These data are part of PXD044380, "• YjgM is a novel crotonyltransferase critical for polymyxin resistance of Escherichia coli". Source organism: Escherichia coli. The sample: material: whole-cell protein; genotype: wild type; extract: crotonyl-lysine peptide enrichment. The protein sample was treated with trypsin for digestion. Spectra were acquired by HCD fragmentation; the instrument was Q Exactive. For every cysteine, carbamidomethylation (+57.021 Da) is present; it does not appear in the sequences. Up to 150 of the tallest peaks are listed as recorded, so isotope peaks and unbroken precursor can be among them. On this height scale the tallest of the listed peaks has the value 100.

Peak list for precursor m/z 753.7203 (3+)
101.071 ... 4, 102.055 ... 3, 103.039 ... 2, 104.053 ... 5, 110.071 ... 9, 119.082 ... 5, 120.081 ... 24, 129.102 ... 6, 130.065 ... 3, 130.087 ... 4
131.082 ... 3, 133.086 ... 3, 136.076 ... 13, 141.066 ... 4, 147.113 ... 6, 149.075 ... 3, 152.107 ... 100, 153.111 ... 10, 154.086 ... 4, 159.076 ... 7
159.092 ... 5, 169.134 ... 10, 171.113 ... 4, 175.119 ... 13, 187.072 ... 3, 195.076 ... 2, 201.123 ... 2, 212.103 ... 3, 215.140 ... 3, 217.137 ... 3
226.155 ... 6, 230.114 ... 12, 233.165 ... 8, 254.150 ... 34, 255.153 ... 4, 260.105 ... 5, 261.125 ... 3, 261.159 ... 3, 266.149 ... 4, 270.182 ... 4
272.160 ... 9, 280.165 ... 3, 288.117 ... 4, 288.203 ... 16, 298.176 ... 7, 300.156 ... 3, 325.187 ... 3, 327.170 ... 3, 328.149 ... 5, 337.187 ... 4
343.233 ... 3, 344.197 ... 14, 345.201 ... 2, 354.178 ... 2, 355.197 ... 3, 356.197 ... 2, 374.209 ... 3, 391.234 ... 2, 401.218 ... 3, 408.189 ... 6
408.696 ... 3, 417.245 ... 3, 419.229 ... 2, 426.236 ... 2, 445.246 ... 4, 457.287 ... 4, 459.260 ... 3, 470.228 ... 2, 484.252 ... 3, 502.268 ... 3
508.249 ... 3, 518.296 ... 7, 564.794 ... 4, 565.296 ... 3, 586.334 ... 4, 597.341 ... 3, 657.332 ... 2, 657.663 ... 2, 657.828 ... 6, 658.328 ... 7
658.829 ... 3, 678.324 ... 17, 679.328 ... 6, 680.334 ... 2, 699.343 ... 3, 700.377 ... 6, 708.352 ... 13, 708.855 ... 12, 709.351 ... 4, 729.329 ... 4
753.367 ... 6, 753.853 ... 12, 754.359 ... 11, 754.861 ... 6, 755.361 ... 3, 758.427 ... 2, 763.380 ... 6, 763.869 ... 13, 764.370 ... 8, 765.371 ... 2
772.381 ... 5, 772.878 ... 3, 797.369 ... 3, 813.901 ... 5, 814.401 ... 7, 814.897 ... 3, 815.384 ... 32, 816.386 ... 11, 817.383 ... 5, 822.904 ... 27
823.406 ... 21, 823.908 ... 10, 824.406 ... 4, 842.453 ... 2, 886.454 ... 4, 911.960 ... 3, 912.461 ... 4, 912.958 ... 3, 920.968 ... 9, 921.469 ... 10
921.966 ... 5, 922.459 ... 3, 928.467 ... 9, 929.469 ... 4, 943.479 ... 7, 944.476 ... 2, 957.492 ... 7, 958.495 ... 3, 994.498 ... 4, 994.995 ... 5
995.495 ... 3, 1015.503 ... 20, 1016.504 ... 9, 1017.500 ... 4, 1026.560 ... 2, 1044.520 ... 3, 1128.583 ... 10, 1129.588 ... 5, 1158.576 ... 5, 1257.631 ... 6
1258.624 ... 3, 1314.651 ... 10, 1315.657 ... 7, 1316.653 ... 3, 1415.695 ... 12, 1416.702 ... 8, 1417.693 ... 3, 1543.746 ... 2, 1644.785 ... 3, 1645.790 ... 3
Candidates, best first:
  GTLFK[+68.0262]TQTGELSIHCTELR | 99%
Mods: crotonylation on K5; Formula: C98H159N27O32S; Calculated mass: 2258.1365 Da; Error: +1.1 ppm; Protein match: Lysine--tRNA ligase, heat inducible (lysU, P0A8N6); Position in protein: 126-144; Organism: Escherichia coli
What each peak is: 254.150 b3-H2O, 815.384 y6, 822.904 y14 2+, 120.081 imm F, 823.406 y14 2+ isotope, 1015.503 y8, 678.324 y5, 288.203 y2, 344.197 FK[+68.0262] internal, 708.352 y12 2+, 763.869 y13-NH3 2+, 175.119 y1, 1415.695 y12, 708.855 y12 2+ isotope, 230.114 TQ internal, 816.386 y6 isotope, 1314.651 y11, 921.469 y15 2+ isotope, 1128.583 y9, 823.908 y14 2+ 2nd isotope, 1016.504 y8 isotope, 928.467 y7, 272.160 b3, 920.968 y15 2+, 110.071 imm H, 764.370 y13-NH3 2+ isotope, 1416.702 y12 isotope, 233.165 LF-CO internal, 298.176 K[+68.0262]T internal, 814.401 y14-H2O 2+ isotope, 518.296 y4, 159.076 b2, 658.328 y11 2+ isotope, 1315.657 y11 isotope, 763.380 y13-H2O 2+, 679.328 y5 isotope, 1257.631 y10, 657.828 y11 2+, 813.901 y14-H2O 2+, 1129.588 y9 isotope, 921.966 y15 2+ 2nd isotope, 994.995 y16 2+ isotope, 817.383 y6 2nd isotope, 772.381 y13 2+, 564.794 y9 2+, 929.469 y7 isotope, 709.351 y12 2+ 2nd isotope, 255.153 b3-H2O isotope, 824.406 y14 2+ 3rd isotope, 288.117 TGE internal, 912.461 y15-H2O 2+ isotope, 994.498 y16 2+, 445.246 FK[+68.0262]T internal, 141.066 b2-H2O, 101.071 imm Q, 270.182 K[+68.0262]T-CO internal, 1017.500 y8 2nd isotope, 401.218 b4-H2O, 187.072 GE internal, 131.082 a2, 911.960 y15-H2O 2+, 772.878 y13 2+ isotope, 261.159 LF internal, 508.249 y8 2+, 1316.653 y11 2nd isotope, 215.140 TL internal, 565.296 y9 2+ isotope, 212.103 TQ-H2O internal, 102.055 imm E, 597.341 b5-H2O, 995.495 y16 2+ 2nd isotope, 280.165 K[+68.0262]T-H2O internal, 417.245 y3, 699.343 y12-H2O 2+, 1258.624 y10 isotope, 797.369 y6-H2O, 912.958 y15-H2O 2+ 2nd isotope, 300.156 GEL internal, 814.897 y14-H2O 2+ 2nd isotope, 1417.693 y12 2nd isotope, 658.829 y11 2+ 2nd isotope, 1543.746 y13, 680.334 y5 2nd isotope, 345.201 FK[+68.0262] internal isotope, 419.229 b4, 201.123 LS internal, 391.234 a4, 426.236 K[+68.0262]TQ internal